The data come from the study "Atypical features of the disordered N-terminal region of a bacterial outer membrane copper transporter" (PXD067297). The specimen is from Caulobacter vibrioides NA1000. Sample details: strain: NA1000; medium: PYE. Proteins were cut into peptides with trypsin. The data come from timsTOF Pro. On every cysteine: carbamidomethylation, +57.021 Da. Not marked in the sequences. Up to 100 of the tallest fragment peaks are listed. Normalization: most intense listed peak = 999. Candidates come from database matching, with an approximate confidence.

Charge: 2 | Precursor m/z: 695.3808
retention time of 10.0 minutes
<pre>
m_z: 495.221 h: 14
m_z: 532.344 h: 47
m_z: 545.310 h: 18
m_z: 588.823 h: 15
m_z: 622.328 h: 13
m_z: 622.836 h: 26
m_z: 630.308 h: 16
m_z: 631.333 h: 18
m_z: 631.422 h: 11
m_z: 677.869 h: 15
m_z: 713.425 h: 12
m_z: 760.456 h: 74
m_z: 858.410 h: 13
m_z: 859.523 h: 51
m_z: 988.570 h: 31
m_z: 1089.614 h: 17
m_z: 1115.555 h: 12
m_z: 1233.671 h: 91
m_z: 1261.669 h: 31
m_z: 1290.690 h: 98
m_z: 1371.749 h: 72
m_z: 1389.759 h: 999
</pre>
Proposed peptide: VGGSTEVEVKEKK [0.99]
Chemical formula: C59H104N16O22 | Calculated monoisotopic mass: 1388.7511 Da | Intensity explained: 88% | Observed mass: 1388.747 Da
Matched peaks: {"1389.759": "parent", "1290.690": "y(12)", "1233.671": "y(11)", "760.456": "y(6)", "859.523": "y(7)", "532.344": "y(4)", "988.570": "y(8)", "545.310": "y(9) 2+", "1089.614": "y(9)", "630.308": "b(7)", "588.823": "y(10) 2+", "622.328": "b(12) 2+", "858.410": "b(9)", "1115.555": "b(11)"}